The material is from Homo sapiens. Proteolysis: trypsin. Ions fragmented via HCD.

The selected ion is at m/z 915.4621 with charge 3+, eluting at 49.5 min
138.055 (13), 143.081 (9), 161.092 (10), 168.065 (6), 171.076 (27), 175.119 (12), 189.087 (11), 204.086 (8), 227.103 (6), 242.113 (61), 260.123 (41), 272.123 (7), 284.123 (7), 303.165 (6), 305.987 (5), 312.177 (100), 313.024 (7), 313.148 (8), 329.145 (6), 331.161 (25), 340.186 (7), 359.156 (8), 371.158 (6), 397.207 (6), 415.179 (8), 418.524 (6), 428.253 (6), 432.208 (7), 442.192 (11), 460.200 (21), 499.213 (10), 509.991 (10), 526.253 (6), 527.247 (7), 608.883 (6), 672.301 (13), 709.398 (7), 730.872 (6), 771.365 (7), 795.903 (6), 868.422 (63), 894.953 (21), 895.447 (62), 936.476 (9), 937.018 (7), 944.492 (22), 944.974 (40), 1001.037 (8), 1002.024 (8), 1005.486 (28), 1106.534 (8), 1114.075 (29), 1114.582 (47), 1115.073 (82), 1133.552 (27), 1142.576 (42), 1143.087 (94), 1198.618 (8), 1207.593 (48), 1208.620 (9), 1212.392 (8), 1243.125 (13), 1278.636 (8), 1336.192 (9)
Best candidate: TSAAEGPELVSLQVLDQHPVGTSDHR with an M+1 precursor
Confidence: fairly high
Modifications: none; Monoisotopic mass: 2742.3573 Da; Intensity explained: 76%; Protein match: MHC class I polypeptide-related sequence A (MICA, Q29983); Measured neutral mass: 2743.364 Da (M+1 peak); Residues whose order the peaks leave open: T1-S2, P7-E8, S11-Q13, V14-D16, G21-D24
Fragment ions: 143.081 = int AA, 161.092 = a(2), 171.076 = b(2)-H2O, 175.119 = y(1), 189.087 = b(2), 227.103 = int PE, 242.113 = b(3)-H2O, 260.123 = b(3), 272.123 = int AAE, 284.123 = int EGP, 303.165 = a(4), 312.177 = y(2), 313.148 = b(4)-H2O, 329.145 = int AAEG, 331.161 = b(4), 340.186 = int PEL, 359.156 = int SAAE, 397.207 = int GPEL, 428.253 = int VSLQ, 432.208 = a(5), 442.192 = b(5)-H2O, 460.200 = b(5), 499.213 = b(6)-H2O, 672.301 = y(6), 730.872 = y(13)++, 771.365 = y(7), 868.422 = y(8), 894.953 = y(16)++, 895.447 = y(16)++ isotope, 944.492 = y(17)++, 1001.037 = y(18)++, 1005.486 = y(9), 1114.075 = y(20)++, 1114.582 = y(20)++ isotope, 1133.552 = y(10), 1142.576 = y(21)++, 1143.087 = y(21)++ isotope, 1198.618 = y(22)-NH3++, 1207.593 = b(24)-H2O++